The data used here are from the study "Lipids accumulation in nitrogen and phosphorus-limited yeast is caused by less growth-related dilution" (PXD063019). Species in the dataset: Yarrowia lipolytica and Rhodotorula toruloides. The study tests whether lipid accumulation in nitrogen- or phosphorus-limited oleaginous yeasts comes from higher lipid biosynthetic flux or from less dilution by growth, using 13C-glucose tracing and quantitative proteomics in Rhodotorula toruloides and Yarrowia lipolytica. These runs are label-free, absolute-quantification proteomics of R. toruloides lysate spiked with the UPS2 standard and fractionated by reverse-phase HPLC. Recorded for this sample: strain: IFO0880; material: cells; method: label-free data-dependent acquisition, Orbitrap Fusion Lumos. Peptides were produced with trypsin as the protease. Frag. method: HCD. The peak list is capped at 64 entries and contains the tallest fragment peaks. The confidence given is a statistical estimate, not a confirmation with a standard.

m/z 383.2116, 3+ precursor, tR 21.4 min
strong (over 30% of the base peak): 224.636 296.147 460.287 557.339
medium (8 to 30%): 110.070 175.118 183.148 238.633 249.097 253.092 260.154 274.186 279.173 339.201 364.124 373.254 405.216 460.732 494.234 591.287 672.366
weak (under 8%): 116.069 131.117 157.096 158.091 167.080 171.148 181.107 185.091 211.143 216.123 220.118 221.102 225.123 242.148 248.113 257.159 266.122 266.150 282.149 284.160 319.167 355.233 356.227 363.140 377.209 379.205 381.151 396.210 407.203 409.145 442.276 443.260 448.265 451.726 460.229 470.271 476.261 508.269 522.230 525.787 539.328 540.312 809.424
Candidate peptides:
- PIQHDPSVVR, probability 99%
Calculated monoisotopic mass: 1146.6146 Da
Precursor error: -1.4 ppm
Intensity explained: 78%
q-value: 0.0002
Order taken from the database: none
Assignments:
y5 557.339
b5++ 296.147
y4 460.287
y5++ 279.173
a2 183.148
b4++ 238.633
y1 175.118
y3 373.254
immonium H 110.070
internal HD 253.092
y7++ 405.216
b3 339.201
y6 672.366
b5 591.287
y2 274.186
y8-NH3++ 460.732
internal IQHD 494.234
y7 809.424
internal QHD 381.151
y5-H2O 539.328
b2 211.143
y2-NH3 257.159
internal PS 185.091
y5-NH3 540.312
b4 476.261
y9++ 525.787
internal PSV 284.160
a4 448.265
internal IQH 379.205
internal QH 266.122
internal IQ 242.148
internal PS-CO 157.096
y1-NH3 158.091
internal PSV-H2O 266.150
internal PS-H2O 167.080
y4-H2O 442.276
precursor-H2O+++ 377.209
y4-NH3 443.260
y3-NH3 356.227
y7-H2O++ 396.210